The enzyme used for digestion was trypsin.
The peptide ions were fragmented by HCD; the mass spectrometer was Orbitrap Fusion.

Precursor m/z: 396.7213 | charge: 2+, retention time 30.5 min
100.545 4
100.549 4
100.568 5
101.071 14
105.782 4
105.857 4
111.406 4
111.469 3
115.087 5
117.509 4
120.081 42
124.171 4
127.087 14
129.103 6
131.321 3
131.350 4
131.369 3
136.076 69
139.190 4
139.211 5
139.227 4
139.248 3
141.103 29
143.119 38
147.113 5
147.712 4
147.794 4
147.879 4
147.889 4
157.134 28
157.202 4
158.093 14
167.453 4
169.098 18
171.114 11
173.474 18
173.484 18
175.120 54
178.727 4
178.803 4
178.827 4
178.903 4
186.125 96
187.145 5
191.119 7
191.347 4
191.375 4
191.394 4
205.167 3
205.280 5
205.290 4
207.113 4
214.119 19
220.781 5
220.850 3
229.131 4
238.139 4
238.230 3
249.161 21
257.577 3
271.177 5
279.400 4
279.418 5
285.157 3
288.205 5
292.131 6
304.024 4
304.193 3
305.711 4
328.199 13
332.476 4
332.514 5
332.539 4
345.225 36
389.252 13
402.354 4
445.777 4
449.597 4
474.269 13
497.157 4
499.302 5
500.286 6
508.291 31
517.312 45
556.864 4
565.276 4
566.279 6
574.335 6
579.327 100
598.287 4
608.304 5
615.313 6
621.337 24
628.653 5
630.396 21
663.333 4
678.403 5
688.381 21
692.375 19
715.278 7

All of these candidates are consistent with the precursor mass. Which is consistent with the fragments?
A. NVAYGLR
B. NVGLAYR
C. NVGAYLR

Choice A (NVAYGLR). Counting the matched b and y ions gives 8 for A, 4 for B and 5 for C.

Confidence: 0.99
Annotation:
| m/z | ion |
|---|---|
| 136.08 | immonium Y |
| 158.09 | y1-NH3 |
| 175.12 | y1 |
| 186.13 | a2 |
| 214.12 | b2 |
| 271.18 | y2-NH3 |
| 285.16 | b3 |
| 288.21 | y2 |
| 292.13 | AYG internal |
| 328.20 | y3-NH3 |
| 345.23 | y3 |
| 508.29 | y4 |
| 579.33 | y5 |
| 678.40 | y6 |